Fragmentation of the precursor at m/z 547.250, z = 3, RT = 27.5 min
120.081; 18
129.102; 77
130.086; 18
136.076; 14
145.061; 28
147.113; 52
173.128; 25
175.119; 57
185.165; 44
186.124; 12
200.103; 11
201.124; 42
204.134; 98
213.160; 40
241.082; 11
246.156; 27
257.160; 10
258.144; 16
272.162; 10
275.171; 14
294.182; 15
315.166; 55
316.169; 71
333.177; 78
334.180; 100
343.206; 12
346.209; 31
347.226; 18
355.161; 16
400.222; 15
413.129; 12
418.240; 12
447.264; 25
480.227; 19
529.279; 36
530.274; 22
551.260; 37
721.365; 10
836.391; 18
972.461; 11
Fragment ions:
147.113,y1
294.182,y2
972.461,y8
480.227,y13 3+
145.061,b2
129.102,y1-H2O
130.086,y1-NH3
120.081,Imm-F
136.076,Imm-Y
Leading candidate: SGGSNAGHTVEYGEFK (confidence 80%)
Measured neutral mass: 1638.728 Da

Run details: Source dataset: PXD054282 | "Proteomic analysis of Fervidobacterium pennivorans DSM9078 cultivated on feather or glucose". Sample source (organism): Fervidobacterium pennivorans DSM 9078. Sample details: strain: DSM 9078; genome: CP003260. Digest: trypsin. MS instrument: Orbitrap Exploris 480.